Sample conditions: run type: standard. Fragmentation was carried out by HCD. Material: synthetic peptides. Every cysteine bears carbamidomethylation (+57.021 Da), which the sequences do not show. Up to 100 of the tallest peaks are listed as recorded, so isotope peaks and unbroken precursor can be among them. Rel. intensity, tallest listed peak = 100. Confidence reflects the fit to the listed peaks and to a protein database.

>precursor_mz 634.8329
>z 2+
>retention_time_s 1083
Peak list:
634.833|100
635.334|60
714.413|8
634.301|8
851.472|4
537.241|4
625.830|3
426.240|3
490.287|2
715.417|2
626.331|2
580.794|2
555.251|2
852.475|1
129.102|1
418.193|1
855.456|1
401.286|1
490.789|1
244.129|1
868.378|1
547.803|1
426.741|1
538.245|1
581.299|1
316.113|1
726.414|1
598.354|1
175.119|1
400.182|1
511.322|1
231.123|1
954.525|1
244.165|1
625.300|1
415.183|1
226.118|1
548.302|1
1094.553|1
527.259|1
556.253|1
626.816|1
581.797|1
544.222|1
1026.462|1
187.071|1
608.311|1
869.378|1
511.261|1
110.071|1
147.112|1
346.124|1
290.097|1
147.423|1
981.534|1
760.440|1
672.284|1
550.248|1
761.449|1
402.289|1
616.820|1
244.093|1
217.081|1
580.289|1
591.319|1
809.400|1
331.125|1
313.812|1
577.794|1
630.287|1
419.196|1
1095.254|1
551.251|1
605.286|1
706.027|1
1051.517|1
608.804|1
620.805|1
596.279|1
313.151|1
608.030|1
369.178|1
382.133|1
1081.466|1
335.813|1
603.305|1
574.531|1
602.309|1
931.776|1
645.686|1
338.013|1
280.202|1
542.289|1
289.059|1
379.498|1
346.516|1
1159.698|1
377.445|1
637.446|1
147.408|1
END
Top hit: SSDKHPTDIIR - 99%
Elemental formula: C53H89N17O19
Precursor error: -0.6 ppm
Share of listed intensity explained: 89%
Bonds covered: 7 of 10
Observed mass: 1267.651 Da
Order not shown by the fragments: P6-D8
Ion assignments:
  175.12 y1
  401.29 y3
  714.41 y6
  851.47 y7
  426.24 y7++
  490.29 y8++
  547.80 y9++
  591.32 y10++
  290.10 b3
  418.19 b4
  555.25 b5
  868.38 b8
  1094.55 b10
  400.18 b4-H2O
  537.24 b5-H2O
  527.26 a5
  625.83 precursor-H2O++
  634.83 precursor++
  217.08 internal-TD
  244.13 internal-DK
  110.07 imm(H)
  402.29 y3 isotope
  419.20 b4 isotope
  426.74 y7++ isotope
  490.79 y8++ isotope
  538.25 b5-H2O isotope
  548.30 y9++ isotope
  556.25 b5 isotope
  626.33 precursor-H2O++ isotope
  635.33 precursor++ isotope
  715.42 y6 isotope
  852.48 y7 isotope
  869.38 b8 isotope